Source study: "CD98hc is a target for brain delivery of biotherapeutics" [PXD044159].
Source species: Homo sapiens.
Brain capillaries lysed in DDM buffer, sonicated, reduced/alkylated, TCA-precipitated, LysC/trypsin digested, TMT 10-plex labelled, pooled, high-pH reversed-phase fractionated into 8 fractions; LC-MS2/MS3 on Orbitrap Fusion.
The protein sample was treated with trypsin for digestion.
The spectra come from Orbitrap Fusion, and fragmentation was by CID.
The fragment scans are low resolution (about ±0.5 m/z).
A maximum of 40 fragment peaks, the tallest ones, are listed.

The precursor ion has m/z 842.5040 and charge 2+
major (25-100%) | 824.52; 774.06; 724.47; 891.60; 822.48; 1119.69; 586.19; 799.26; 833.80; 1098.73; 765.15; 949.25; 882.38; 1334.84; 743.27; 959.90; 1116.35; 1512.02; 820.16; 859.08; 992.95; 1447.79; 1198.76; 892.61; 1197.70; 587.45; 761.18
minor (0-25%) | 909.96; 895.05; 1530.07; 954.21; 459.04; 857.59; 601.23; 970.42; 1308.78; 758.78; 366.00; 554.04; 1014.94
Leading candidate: HVLHVQLNRPNK(tmt)
Certainty: 99%
Modifications: a TMT 6/10/11-plex tag on K12
Intensity explained: 35%
Source protein: Delta(3,5)-Delta(2,4)-dienoyl-CoA isomerase, mitochondrial (ECH1, Q13011)
Residues: 66-77
Interpreted peaks:
y3+ +PNK(tmt) 587.45
y4+ +R 743.27
y5+ +N 857.59
y6+ +L 970.42
y7+ +Q 1098.73
y8+ +V 1197.70
y9+ +H 1334.84
y10+ +L 1447.79
y10++ 724.47
y11++ +V 774.06
b5+ 586.19
b11+ 1308.78
prec-H2O++ 833.80